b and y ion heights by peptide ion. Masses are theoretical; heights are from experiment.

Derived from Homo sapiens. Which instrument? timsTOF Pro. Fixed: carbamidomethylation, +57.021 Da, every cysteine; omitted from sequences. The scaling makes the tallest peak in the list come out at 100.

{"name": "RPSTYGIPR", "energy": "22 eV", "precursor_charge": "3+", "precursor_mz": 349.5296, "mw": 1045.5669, "productMz": [272.172,385.256,397.214,442.241,442.277,605.341,662.326], "i": [100,56,40,79,74,38,49], "ion": ["y2","y3","y7(2+)","b4","y4","y5","b6"]}

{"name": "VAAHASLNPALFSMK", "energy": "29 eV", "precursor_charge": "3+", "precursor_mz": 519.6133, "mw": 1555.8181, "productMz": [242.150,269.143,278.153,325.685,365.185,379.209,382.706,397.217,431.233,450.246,466.751,512.254,523.293,537.278,554.297,625.338,650.362,658.345,693.864,696.375,729.382,764.405,793.428,861.458,907.471,932.495,1107.587,1178.624], "i": [10,10,10,14,13,13,24,17,9,28,12,67,14,87,9,70,54,6,9,46,10,100,78,4,6,4,7,10], "ion": ["b3","b6(2+)","y2","b7(2+)","y3","b4","b8(2+)","y7(2+)","b9(2+)","b5","b10(2+)","y4","b11(2+)","b6","y10(2+)","y5","b7","y12(2+)","y13(2+)","y6","y14(2+)","b8","y7","b9","y8","b10","y10","y11"]}

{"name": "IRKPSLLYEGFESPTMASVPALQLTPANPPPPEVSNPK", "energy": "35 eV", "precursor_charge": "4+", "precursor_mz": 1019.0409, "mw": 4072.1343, "productMz": [434.232,445.241,531.285,544.309,672.351,673.352,722.875,964.510,1054.048,1061.563,1077.084,1138.093,1157.668,1175.605,1343.695,1365.730,1449.775], "i": [72,58,61,27,76,64,69,46,31,100,46,47,22,36,25,40,12], "ion": ["y8(2+)","y4","y10(2+)","y5","y13(2+)","y6","y14(2+)","y9","b19(2+)","y10","y21(2+)","b21(2+)","b10","y11","y13","b25(2+)","b27(2+)"]}

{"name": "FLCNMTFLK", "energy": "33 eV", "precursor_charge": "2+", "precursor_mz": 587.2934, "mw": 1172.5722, "productMz": [260.197,261.160,407.265,508.313,535.233,639.353,666.274,753.396,767.321,913.427,1026.511], "i": [43,37,47,38,26,32,42,38,36,100,22], "ion": ["y2","b2","y3","y4","b4","y5","b5","y6","b6","y7","y8"]}

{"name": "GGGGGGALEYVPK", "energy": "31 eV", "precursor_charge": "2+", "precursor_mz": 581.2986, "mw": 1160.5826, "productMz": [244.166,414.173,506.297,527.257,635.340,656.300,748.424,819.363,819.461,876.483,918.432,933.504,990.525], "i": [35,35,36,33,46,44,100,35,58,5,32,32,36], "ion": ["y2","b7","y4","b8","y5","b9","y6","b10","y7","y8","b11","y9","y10"]}

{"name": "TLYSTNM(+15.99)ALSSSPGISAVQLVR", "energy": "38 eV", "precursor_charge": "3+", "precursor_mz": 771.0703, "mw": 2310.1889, "productMz": [215.139,274.187,387.271,515.330,520.317,563.833,614.398,680.325,685.436,772.468,827.360,885.552,898.398,942.573,1039.626,1126.658,1213.690,1300.722], "i": [83,63,63,77,53,71,38,35,74,78,27,35,20,100,46,24,41,24], "ion": ["b2","y2","y3","y4","y10(2+)","y11(2+)","y5","b6","y6","y7","b7","y8","b8","y9","y10","y11","y12","y13"]}

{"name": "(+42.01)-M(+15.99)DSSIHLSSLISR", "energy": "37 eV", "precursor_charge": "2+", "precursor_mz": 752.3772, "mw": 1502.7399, "productMz": [262.151,305.080,375.235,392.112,488.319,575.351,662.383,729.287,775.467,842.371,912.526,1016.435,1112.642,1129.519,1314.701], "i": [58,54,45,100,87,78,33,46,74,32,60,38,26,16,6], "ion": ["y2","b2","y3","b3","y4","y5","y6","b6","y7","b7","y8","b9","y10","b10","y12"]}

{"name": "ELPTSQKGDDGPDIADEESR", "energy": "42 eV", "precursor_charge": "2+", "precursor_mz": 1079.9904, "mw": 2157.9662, "productMz": [391.194,520.236,656.325,819.384,1203.512], "i": [56,40,100,51,54], "ion": ["y3","y4","b6","y7","y11"]}

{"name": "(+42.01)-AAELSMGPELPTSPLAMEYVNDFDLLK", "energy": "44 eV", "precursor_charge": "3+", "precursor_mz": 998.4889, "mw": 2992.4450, "productMz": [314.135,427.219,514.251,635.376,645.291,702.313,864.446,976.987,1126.578,1255.620,1284.124], "i": [65,83,100,34,91,41,57,50,55,61,73], "ion": ["b3","b4","b5","y5","b6","b7","y7","y17(2+)","y9","y10","y23(2+)"]}

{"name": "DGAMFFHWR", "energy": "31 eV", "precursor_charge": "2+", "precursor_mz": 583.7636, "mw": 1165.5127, "productMz": [244.093,361.198,375.133,498.257,522.202,645.326,792.394,806.329,923.435,994.472], "i": [45,31,29,91,28,63,100,21,22,4], "ion": ["b3","y2","b4","y3","b5","y4","y5","b7","y6","y7"]}

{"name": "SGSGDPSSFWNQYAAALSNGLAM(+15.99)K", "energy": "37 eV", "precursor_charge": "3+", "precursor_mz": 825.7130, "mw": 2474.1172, "productMz": [294.148,365.185,404.141,425.229,478.269,531.784,535.291,588.226,649.334,675.258,677.345,734.367,736.366,822.326,827.406,849.450,920.487,991.524,1008.406,1062.561,1122.449,1225.625,1250.507,1626.682], "i": [84,65,95,99,39,80,43,47,56,57,50,56,71,56,54,35,52,44,15,42,100,30,44,14], "ion": ["y2","y3","b5","y8(2+)","y4","y11(2+)","y5","b7","y6","b8","y13(2+)","y14(2+)","y7","b9","y15(2+)","y8","y9","y10","b10","y11","b11","y12","b12","b16"]}

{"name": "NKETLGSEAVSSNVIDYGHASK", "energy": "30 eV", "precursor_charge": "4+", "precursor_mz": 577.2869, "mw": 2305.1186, "productMz": [372.188,389.180,442.241,473.235,495.256,499.262,586.320,595.794,639.310,643.341,662.326,688.844,730.373,777.353,832.400,859.416,860.910,890.437,1103.548], "i": [100,67,58,53,95,71,40,80,79,82,96,84,53,18,50,60,82,38,56], "ion": ["b3","y7(2+)","y4","b4","y9(2+)","y5","b5","y11(2+)","y12(2+)","b6","y6","y13(2+)","b7","y7","y16(2+)","b8","y17(2+)","y8","y10"]}

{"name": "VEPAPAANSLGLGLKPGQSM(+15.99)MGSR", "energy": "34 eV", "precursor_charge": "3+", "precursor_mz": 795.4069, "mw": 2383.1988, "productMz": [229.118,326.171,397.208,547.758,565.298,632.810,636.335,717.863,774.405,817.921,874.943,910.461,945.980,966.413,994.506,1030.025,1078.551,1094.508,1207.592,1264.614], "i": [100,85,65,36,37,59,51,62,53,68,85,41,57,31,69,59,33,30,56,31], "ion": ["b2","b3","b4","y10(2+)","b6","y12(2+)","b7","y14(2+)","y15(2+)","y16(2+)","y17(2+)","y18(2+)","y19(2+)","y9","y20(2+)","y21(2+)","y22(2+)","y10","y11","y12"]}